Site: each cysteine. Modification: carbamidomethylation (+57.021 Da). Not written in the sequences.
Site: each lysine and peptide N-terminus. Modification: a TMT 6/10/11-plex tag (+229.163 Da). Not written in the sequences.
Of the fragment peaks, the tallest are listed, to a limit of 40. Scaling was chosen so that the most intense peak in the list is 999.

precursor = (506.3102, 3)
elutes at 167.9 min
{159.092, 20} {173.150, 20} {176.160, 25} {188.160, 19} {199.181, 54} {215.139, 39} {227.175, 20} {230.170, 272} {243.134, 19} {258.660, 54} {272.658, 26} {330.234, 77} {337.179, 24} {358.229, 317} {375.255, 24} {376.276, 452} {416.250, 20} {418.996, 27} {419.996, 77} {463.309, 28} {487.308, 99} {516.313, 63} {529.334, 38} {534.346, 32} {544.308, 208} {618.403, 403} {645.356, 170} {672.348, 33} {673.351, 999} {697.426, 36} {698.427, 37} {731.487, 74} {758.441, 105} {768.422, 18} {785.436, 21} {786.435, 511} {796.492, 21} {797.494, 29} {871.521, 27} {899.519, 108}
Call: QWELLLEK (confident, 99%)
PTMs: only the fixed ones
Precursor mass error: +1.4 ppm
Matched intensity: 87%
Cleavages seen: 6 of 7
Fragment ions:
m/z 159.092: immonium W
m/z 199.181: internal-LL-CO
m/z 215.139: internal-EL-CO
m/z 227.175: internal-LL
m/z 230.170: cleaved tag
m/z 243.134: internal-EL
m/z 330.234: a1+
m/z 358.229: b1+
m/z 376.276: y1+
m/z 487.308: y6++
m/z 516.313: a2+
m/z 544.308: b2+
m/z 618.403: y3+
m/z 645.356: a3+
m/z 673.351: b3+
m/z 731.487: y4+
m/z 758.441: a4+
m/z 768.422: b4-H2O+
m/z 786.435: b4+
m/z 871.521: a5+
m/z 899.519: b5+

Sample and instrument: In terms of species, the sample is from Homo sapiens. Experimental condition: material: lung tissue; clinical group: never-smoker lung adenocarcinoma without EGFR or ALK alteration; extract: tryptic peptides, high-pH reversed-phase fraction, global proteome; fraction: 10. Digested with trypsin. How were the spectra acquired? On Q Exactive, using HCD.